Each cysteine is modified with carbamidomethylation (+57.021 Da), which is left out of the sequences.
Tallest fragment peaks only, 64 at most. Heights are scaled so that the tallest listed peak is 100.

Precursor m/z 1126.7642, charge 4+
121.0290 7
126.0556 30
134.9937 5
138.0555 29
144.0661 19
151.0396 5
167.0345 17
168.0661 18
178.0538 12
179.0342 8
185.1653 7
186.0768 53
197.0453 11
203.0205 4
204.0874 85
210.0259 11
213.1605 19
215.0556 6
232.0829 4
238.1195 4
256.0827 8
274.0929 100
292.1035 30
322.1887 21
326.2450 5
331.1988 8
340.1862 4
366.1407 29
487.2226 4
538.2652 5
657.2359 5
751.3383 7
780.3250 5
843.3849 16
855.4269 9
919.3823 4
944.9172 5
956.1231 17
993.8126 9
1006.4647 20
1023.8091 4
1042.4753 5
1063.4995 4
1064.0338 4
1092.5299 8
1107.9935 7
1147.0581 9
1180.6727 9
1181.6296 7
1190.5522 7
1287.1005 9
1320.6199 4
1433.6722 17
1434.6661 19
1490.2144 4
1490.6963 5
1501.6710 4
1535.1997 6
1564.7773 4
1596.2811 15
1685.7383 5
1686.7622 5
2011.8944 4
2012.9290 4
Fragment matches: no ion series assigned
Suggested sequence: not identified
Precursor neutral mass: 4503.028 Da

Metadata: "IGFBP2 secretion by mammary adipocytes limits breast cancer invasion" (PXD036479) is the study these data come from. The sample was obtained from Homo sapiens. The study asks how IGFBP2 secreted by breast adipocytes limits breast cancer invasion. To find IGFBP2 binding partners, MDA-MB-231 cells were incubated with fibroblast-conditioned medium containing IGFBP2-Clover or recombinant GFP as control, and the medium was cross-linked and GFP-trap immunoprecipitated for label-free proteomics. Sample details: material: conditioned medium; extract: GFP-trap immunoprecipitation after DTBP cross-linking. Proteins were digested with trypsin. MS/MS on Q Exactive HF, fragmentation by HCD.